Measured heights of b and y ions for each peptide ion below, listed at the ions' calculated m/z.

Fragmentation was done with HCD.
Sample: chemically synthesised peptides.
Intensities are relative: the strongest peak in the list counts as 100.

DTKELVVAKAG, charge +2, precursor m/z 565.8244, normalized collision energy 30
#1 147.0764/64 [y2]
#2 217.0819/14 [b2]
#3 275.1714/72 [y3]
#4 345.1768/17 [b3]
#5 346.2085/56 [y4]
#6 393.2238/6 [b7²⁺]
#7 445.2769/47 [y5]
#8 457.7871/81 [y9²⁺]
#9 474.2195/47 [b4]
#10 492.7899/6 [b9²⁺]
#11 508.3109/100 [y10²⁺]
#12 528.3084/75 [b10²⁺]
#13 544.3453/42 [y6]
#14 587.3035/39 [b5]
#15 657.4294/44 [y7]
#16 686.3719/53 [b6]
#17 785.4404/47 [b7]
#18 786.4720/61 [y8]
#19 856.4775/72 [b8]
#20 914.5670/11 [y9]
#21 984.5724/11 [b9]

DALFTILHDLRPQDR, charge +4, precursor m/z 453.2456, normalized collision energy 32
#1 175.1190/37 [y1]
#2 187.0713/36 [b2]
#3 346.1809/14 [y8³⁺]
#4 383.8756/10 [y9³⁺]
#5 392.7249/91 [y6²⁺]
#6 421.5703/7 [y10³⁺]
#7 450.2383/25 [y7²⁺]
#8 455.2529/7 [y11³⁺]
#9 504.2757/11 [y12³⁺]
#10 515.2573/13 [y4]
#11 518.7678/60 [y8²⁺]
#12 575.3098/100 [y9²⁺]
#13 631.8518/70 [y10²⁺]
#14 682.3757/80 [y11²⁺]
#15 755.9099/25 [y12²⁺]
#16 784.4424/10 [y6]

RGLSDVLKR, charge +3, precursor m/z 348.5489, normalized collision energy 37
#1 175.1190/68 [y1]
#2 208.6526/3 [y3²⁺]
#3 214.1299/14 [b2]
#4 258.1868/2 [y4²⁺]
#5 303.2139/42 [y2]
#6 327.2139/17 [b3]
#7 414.2459/15 [b4]
#8 416.2980/58 [y3]
#9 515.3664/11 [y4]
#10 529.2729/100 [b5]
#11 628.3413/3 [b6]
#12 630.3933/4 [y5]
#13 717.4254/1 [y6]

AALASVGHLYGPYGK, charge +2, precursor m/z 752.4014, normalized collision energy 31
#1 143.0815/12 [b2]
#2 147.1128/18 [y1]
#3 204.1343/39 [y2]
#4 256.1656/52 [b3]
#5 327.2027/14 [b4]
#6 367.1976/7 [y3]
#7 414.2347/16 [b5]
#8 464.2504/16 [y4]
#9 521.2719/42 [y5]
#10 589.3036/18 [y11²⁺]
#11 624.8222/23 [y12²⁺]
#12 681.3643/28 [y13²⁺]
#13 684.3351/43 [y6]
#14 707.3835/11 [b8]
#15 716.8828/6 [y14²⁺]
#16 797.4192/26 [y7]
#17 820.4676/8 [b9]
#18 934.4781/19 [y8]
#19 983.5309/9 [b10]
#20 991.4996/100 [y9]
#21 1090.5680/36 [y10]
#22 1177.6000/39 [y11]
#23 1248.6372/30 [y12]
#24 1300.6685/7 [b13]
#25 1361.7212/9 [y13]

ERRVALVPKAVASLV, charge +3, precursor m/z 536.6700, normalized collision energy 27
#1 118.0863/10 [y1]
#2 231.1703/16 [y2]
#3 318.2024/4 [y3]
#4 389.2395/2 [y4]
#5 412.7587/9 [b7²⁺]
#6 488.3079/100 [y5]
#7 525.3326/13 [b9²⁺]
#8 560.8511/22 [b10²⁺]
#9 610.3853/26 [b11²⁺]
#10 645.9039/30 [b12²⁺]
#11 687.4399/2 [y7]
#12 689.4199/26 [b13²⁺]
#13 745.9619/19 [b14²⁺]
#14 784.4927/1 [y8]

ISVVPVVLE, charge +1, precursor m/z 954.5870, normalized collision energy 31
#1 201.1234/7 [b2]
#2 261.1445/5 [y2]
#3 300.1918/28 [b3]
#4 360.2129/11 [y3]
#5 399.2602/17 [b4]
#6 496.3130/14 [b5]
#7 556.3341/100 [y5]
#8 595.3813/13 [b6]
#9 655.4025/7 [y6]
#10 694.4498/5 [b7]

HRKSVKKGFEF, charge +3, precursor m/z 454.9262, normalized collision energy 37
#1 166.0863/100 [y1]
#2 211.6348/9 [b3²⁺]
#3 255.1508/5 [b4²⁺]
#4 294.1673/13 [b2]
#5 304.6850/5 [b5²⁺]
#6 368.7325/12 [b6²⁺]
#7 422.2623/10 [b3]
#8 432.7800/7 [b7²⁺]
#9 461.2907/20 [b8²⁺]
#10 509.2943/9 [b4]
#11 534.8249/20 [b9²⁺]
#12 599.3462/18 [b10²⁺]
#13 608.3627/24 [b5]
#14 736.4576/30 [b6]
#15 864.5526/6 [b7]

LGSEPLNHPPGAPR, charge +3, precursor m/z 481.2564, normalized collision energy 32
#1 171.1128/16 [b2]
#2 175.1190/3 [y1]
#3 249.1452/3 [y5²⁺]
#4 258.1448/6 [b3]
#5 272.1717/3 [y2]
#6 297.6715/19 [y6²⁺]
#7 343.2088/1 [y3]
#8 366.2010/7 [y7²⁺]
#9 387.1874/1 [b4]
#10 400.2303/4 [y4]
#11 423.2225/7 [y8²⁺]
#12 479.7645/5 [y9²⁺]
#13 497.2831/21 [y5]
#14 528.2909/73 [y10²⁺]
#15 592.8122/2 [y11²⁺]
#16 594.3358/100 [y6]
#17 636.3282/9 [y12²⁺]
#18 664.8389/29 [y13²⁺]
#19 731.3947/14 [y7]
#20 845.4377/9 [y8]
#21 958.5217/3 [y9]
#22 1055.5745/5 [y10]

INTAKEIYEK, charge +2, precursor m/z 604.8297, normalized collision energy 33
#1 147.1128/55 [y1]
#2 228.1343/63 [b2]
#3 276.1554/30 [y2]
#4 329.1819/28 [b3]
#5 400.2191/6 [b4]
#6 405.2238/8 [y6²⁺]
#7 439.2187/48 [y3]
#8 440.7424/9 [y7²⁺]
#9 491.2662/43 [y8²⁺]
#10 528.3140/4 [b5]
#11 531.7769/2 [b9²⁺]
#12 548.2877/100 [y9²⁺]
#13 552.3028/36 [y4]
#14 657.3566/30 [b6]
#15 681.3454/47 [y5]
#16 770.4407/15 [b7]
#17 809.4404/49 [y6]
#18 880.4775/54 [y7]
#19 933.5040/7 [b8]
#20 981.5251/65 [y8]
#21 1062.5466/5 [b9]
#22 1095.5681/32 [y9]